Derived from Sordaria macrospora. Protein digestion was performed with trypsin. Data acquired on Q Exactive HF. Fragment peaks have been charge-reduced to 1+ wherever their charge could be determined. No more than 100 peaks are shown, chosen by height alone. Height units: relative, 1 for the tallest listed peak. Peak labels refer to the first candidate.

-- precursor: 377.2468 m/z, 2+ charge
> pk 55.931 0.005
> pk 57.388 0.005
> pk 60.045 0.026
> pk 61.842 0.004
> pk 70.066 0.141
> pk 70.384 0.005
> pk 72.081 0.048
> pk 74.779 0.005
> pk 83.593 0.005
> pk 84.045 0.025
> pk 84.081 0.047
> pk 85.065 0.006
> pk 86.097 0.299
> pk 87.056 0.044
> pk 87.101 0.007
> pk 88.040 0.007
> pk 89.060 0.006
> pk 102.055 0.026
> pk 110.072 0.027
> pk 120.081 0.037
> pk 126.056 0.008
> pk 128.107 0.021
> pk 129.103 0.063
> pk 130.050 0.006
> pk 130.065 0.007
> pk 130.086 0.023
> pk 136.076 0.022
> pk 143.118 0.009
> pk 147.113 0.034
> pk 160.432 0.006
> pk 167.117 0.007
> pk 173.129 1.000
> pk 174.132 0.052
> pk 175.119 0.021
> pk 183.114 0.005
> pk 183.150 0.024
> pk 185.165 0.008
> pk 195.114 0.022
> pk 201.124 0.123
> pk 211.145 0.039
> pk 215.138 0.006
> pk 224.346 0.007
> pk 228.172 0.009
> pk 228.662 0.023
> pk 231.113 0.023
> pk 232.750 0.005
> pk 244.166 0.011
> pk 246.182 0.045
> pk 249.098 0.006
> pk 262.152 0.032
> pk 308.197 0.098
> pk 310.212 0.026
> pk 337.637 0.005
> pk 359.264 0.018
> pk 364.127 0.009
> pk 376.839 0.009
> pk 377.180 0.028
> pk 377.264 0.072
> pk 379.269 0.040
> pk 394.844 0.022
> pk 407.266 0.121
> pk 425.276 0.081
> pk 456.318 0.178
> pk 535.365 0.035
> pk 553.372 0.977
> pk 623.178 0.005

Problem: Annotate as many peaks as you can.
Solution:
ion	m/z
y(1) +K	147.113
y(2) +P	244.166
y(4) +IV	456.318
y(4)++	228.662
y(5) +P	553.372
b(2) +SL	201.124
y(1)-H2O	129.103
y(1)-NH3	130.086
b(2)-H2O	183.114
a(1)	60.045
a(2)	173.129
internal LP-CO	183.150
internal LP	211.145
internal PIV	310.212
internal PIVP	407.266
imm P	70.066
imm V	72.081
imm K-NH3	84.081
imm L/I	86.097
imm L/I isotope	87.101
a(2) isotope	174.132

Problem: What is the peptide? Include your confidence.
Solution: SLPIVPK (0.85)